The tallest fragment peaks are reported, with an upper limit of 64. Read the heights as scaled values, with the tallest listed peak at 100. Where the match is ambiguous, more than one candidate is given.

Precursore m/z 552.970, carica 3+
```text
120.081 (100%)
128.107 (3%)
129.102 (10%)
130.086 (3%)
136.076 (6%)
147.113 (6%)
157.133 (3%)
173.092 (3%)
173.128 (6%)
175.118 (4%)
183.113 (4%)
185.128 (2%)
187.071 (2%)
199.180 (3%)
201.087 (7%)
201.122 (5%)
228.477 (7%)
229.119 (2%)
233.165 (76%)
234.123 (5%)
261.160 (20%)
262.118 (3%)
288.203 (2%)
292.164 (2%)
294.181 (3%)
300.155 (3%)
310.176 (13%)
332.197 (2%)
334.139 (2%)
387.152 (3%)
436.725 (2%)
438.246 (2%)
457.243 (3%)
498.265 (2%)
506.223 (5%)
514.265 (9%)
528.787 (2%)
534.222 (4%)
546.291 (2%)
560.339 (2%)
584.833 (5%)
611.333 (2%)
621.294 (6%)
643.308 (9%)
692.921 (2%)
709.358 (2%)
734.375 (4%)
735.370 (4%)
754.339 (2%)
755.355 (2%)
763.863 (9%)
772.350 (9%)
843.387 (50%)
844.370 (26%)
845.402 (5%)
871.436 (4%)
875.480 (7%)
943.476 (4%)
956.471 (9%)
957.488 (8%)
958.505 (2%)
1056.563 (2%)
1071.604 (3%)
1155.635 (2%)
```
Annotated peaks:
175.118  y1
875.480  y8
438.246  y8^2
1071.604  y10
584.833  y11^2
262.118  b2
234.123  a2
294.181  internal-PPV
120.081  imm. F
Ranking:
1) NFINPPVPLQGPHAR	90%
Modifications: none | Calculated monoisotopic mass: 1655.8896 Da | Share of listed intensity explained: 25% | Backbone bonds with an ion: 5 of 14 | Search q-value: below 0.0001 | Protein: Jerky protein homolog (JRK, O75564) | Position in protein: 342-356 | Protein's organism: Homo sapiens | Neutral mass: 1655.888 Da | Order not fixed by the main ion series: N1-F2, I3-N4, P6-V7, P8-A14

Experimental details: The sample was prepared from Homo sapiens. The sample: strain: HEK-293T; material: nuclear extract; extract: mNeonGreen-Trap immunoprecipitation. The peptides result from digestion with trypsin. Spectra were recorded on Orbitrap Exploris 480 using HCD fragmentation.